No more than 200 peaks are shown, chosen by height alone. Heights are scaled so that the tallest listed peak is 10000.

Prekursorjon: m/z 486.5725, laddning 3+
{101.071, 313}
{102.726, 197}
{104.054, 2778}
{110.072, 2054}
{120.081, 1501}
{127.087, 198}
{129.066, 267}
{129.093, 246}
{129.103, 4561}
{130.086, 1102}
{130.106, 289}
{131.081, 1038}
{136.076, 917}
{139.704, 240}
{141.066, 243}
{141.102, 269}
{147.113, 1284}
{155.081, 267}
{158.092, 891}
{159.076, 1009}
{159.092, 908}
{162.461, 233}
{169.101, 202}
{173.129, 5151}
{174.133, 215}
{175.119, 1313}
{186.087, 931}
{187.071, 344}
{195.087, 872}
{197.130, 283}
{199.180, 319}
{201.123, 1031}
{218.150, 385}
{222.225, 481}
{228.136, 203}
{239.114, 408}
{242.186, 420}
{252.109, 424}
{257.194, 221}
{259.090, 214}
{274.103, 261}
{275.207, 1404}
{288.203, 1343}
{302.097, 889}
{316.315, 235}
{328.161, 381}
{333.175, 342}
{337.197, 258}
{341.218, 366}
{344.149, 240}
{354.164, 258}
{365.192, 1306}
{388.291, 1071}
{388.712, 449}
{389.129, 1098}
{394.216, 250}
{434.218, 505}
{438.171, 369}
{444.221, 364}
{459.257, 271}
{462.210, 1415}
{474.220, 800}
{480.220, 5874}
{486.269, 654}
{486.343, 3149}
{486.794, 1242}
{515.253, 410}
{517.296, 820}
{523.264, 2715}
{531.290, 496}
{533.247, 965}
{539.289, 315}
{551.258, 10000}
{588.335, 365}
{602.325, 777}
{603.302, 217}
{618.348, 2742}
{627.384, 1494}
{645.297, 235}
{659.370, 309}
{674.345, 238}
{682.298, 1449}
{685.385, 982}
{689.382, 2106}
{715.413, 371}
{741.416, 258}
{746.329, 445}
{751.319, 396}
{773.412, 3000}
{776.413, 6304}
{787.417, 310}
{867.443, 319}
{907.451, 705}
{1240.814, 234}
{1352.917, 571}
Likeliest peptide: HGGIDAMSADDLKK (confidence 99%)
Modifications: none | Molecular formula: C60H100N18O22S | Bonds covered: 11 of 13 | From protein: Ribosomal protein (BJF96_g1783, A0A2J8DSQ3) | Residues: 79-92 | Neutral mass: 1456.696 Da | Residues whose order the peaks leave open: H1-G2
Assigned peaks:
| m/z | ion |
|---|---|
| 104.054 | M immonium |
| 110.072 | H immonium |
| 129.103 | y(1)-H2O+ |
| 130.086 | y(1)-NH3+ |
| 130.106 | y(1)-H2O+ 13C |
| 131.081 | int SA-CO |
| 141.066 | int SA-H2O |
| 147.113 | y(1)+ |
| 159.076 | int SA |
| 187.071 | int DA |
| 195.087 | b(2)+ |
| 228.136 | int GGI |
| 242.186 | int LK |
| 252.109 | b(3)+ |
| 274.103 | int SAD |
| 275.207 | y(2)+ |
| 302.097 | int ADD |
| 337.197 | a(4)+ |
| 365.192 | b(4)+ |
| 388.291 | y(3)+ |
| 388.712 | y(7)++ |
| 389.129 | int SADD |
| 462.210 | b(5)-H2O+ |
| 480.220 | b(5)+ |
| 523.264 | a(6)+ |
| 533.247 | b(6)-H2O+ |
| 551.258 | b(6)+ |
| 618.348 | y(5)+ |
| 682.298 | b(7)+ |
| 689.382 | y(6)+ |
| 751.319 | b(8)-H2O+ |
| 776.413 | y(7)+ |
| 907.451 | y(8)+ |

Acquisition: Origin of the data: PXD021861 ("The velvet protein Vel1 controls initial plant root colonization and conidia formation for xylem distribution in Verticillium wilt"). The sample originates from Verticillium dahliae JR2. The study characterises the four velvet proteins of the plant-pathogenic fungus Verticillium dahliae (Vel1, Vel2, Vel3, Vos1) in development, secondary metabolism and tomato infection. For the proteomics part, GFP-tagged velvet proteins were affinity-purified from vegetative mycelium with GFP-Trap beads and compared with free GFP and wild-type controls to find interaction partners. Experimental condition: strain: JR2; material: mycelium; medium: potato dextrose medium; time: 72 h growth; extract: GFP-Trap affinity pull-down. Digestion: trypsin. Which instrument? Q Exactive HF. These are deconvoluted peaks, so an ion of higher charge, the precursor included, can appear at its 1+ m/z.